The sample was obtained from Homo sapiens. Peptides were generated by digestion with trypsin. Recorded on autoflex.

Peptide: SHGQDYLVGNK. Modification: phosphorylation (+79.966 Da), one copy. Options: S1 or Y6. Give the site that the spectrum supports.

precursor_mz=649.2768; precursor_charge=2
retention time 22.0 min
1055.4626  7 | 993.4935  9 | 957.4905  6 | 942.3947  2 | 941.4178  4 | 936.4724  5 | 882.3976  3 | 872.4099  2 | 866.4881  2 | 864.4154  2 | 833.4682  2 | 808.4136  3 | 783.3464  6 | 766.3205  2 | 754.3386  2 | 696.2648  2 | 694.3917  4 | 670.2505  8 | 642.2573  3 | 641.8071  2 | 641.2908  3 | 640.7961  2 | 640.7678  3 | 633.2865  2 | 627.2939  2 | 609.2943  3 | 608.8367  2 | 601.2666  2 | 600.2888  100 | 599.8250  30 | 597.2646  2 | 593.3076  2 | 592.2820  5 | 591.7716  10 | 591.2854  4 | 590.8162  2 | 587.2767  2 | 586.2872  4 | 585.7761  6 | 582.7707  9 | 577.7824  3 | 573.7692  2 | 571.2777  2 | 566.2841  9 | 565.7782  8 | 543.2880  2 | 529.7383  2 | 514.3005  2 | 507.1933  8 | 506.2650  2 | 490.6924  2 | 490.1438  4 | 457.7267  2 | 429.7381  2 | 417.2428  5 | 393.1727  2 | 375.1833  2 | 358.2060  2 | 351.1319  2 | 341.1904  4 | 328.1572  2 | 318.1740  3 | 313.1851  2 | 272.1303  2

The answer is S1, corresponding to S(+79.97)HGQDYLVGNK. The observation of y10²⁺ at 565.7782, y8 at 936.4724 and y9 at 993.4935 is consistent with S1 and inconsistent with Y6.

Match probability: 0.99
Annotation: 600.2888 [precursor-H3PO4²⁺], 993.4935 [y9], 566.2841 [y10²⁺ M+1], 565.7782 [y10²⁺], 670.2505 [b6-H3PO4], 507.1933 [b5-H3PO4], 417.2428 [y4], 936.4724 [y8], 490.1438 [b4], 640.7678 [precursor-NH3²⁺], 808.4136 [y7], 318.1740 [y3], 882.3976 [b8-H3PO4], 490.6924 [b8²⁺]